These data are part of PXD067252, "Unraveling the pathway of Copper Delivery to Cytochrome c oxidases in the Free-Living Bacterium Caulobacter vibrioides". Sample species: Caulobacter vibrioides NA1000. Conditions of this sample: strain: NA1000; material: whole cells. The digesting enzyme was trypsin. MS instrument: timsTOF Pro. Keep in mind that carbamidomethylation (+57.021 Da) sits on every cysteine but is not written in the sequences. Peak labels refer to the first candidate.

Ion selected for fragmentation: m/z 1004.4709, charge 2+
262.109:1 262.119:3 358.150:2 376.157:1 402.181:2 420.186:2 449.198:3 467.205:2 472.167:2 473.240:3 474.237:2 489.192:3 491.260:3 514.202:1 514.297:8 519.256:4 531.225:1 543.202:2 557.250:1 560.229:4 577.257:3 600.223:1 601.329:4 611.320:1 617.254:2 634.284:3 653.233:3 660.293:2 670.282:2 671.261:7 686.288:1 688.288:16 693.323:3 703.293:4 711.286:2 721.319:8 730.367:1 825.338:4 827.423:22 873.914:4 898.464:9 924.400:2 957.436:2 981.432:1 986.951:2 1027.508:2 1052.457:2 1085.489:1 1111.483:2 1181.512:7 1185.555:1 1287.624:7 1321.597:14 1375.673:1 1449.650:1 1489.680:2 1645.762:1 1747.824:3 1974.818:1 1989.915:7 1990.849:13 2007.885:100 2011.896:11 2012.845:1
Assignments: 514.30 -> y(4) | 601.33 -> y(5) | 730.37 -> y(6) | 827.42 -> y(7) | 898.46 -> y(8) | 1027.51 -> y(9) | 1287.62 -> y(11) | 1489.68 -> y(13) | 1645.76 -> y(15) | 873.91 -> y(16)++ | 262.12 -> b(2) | 420.19 -> b(4) | 519.26 -> b(5) | 634.28 -> b(6) | 721.32 -> b(7) | 981.43 -> b(9) | 1181.51 -> b(11) | 402.18 -> b(4)-H2O | 617.25 -> b(6)-NH3 | 491.26 -> a(5) | 693.32 -> a(7)
Possible sequences:
* NFTGVDSPYEAPESPELR - 99%
Error: +2.5 ppm; Intensity explained: 29%; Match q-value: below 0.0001; Measured neutral mass: 2006.927 Da; Stretches of unproven order: N1-F2, P8-Y9, P15-R18
Probably mixed in: MGWNAQPTAQVNFDNCR (2+, m/z 1004.94): 489.19 -> b(4) | 560.23 -> b(5) | 688.29 -> b(6) | 711.29 -> y(5) | 924.40 -> y(7) | 1052.46 -> y(8) | 1085.49 -> b(10) | 1321.60 -> y(11) | 1449.65 -> y(12)